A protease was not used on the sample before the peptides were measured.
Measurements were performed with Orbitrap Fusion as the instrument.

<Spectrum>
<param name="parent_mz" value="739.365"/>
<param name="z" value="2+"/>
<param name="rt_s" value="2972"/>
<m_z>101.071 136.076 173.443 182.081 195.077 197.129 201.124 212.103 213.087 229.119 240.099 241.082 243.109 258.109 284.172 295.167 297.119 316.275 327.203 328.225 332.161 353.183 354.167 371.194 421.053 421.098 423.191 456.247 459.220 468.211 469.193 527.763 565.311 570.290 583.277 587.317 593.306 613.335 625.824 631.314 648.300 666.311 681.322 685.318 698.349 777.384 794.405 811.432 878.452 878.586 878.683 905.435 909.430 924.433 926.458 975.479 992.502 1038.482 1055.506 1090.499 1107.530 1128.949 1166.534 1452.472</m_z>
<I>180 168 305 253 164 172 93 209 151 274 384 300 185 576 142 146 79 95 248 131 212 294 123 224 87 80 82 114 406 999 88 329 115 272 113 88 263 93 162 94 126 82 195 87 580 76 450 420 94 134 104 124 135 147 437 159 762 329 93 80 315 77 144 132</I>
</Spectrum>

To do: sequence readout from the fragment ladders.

The neutral mass calculated from the precursor m/z 739.365 and charge 2+ is 1476.715 Da.

With water plus a proton (19.018) as the starting point, the y ladder from the C-terminus reads:
y1 182.081: +163.063 = Y
y2 295.167: +113.086 = L/I
y 666.311: +371.144 = a stretch of undetermined residues
y 794.405: +128.094 = K
y 992.502: +198.097 = possibly P + T
y 1107.530: +115.028 = D
Final y -> MH+: 370.19 = a stretch of undetermined residues

b ions in order from the N-terminus, measured from a proton (1.007):
b2 258.109: +257.102 = possibly A + W, or E + Q
b3 371.194: +113.085 = L/I
b5 583.277: +212.083 = possibly D + P
b 1055.506: +472.229 = a stretch of undetermined residues
(MH+ - H2O) less the final b ion: 404.21 = a stretch of undetermined residues

Given the precursor mass, the b ion at 583.277 and the y ion at 992.502 break bonds that are 97.05 apart: P
Given the precursor mass, the b ion at 583.277 and the y ion at 794.405 break bonds that are 101.05 apart: T
Given the precursor mass, the b ion at 1055.506 and the y ion at 666.311 break bonds that are 243.09 apart: possibly D + Q, or E + N, or G + W
Given the precursor mass, the b ion at 1055.506 and the y ion at 295.167 break bonds that are 128.06 apart: Q

Reading, N- to C-terminus: [257.102]LDPTK[243.09]QLY (unresolved stretches are given as masses). L stands for leucine or isoleucine, which have the same mass.

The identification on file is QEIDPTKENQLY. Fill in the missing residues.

257.102: QE, 257.101 by calculation
243.09: EN, 243.086 by calculation
Total: 1476.710 Da calculated, 1476.715 Da from the precursor.

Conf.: firm
Matched peaks: a1 (101.071), Imm-Y (136.076), y1 (182.081), ID-CO internal (201.124), DP internal (213.087), ID internal (229.119), b2-H2O (240.099), b2-NH3 (241.082), NQ internal (243.109), b2 (258.109), y2 (295.167), PTK internal (327.203), b3-H2O (353.183), b3-NH3 (354.167), b3 (371.194), PTKE internal (456.247), b4-H2O (468.211), b4-NH3 (469.193), PTKEN internal (570.290), b5 (583.277), y5-H2O (648.300), y5 (666.311), PTKENQ internal (698.349), y6-NH3 (777.384), y6 (794.405), b8-NH3 (924.433), y8-NH3 (975.479), y8 (992.502), b9-NH3 (1038.482), b9 (1055.506), y9-NH3 (1090.499), y9 (1107.530), b10-NH3 (1166.534)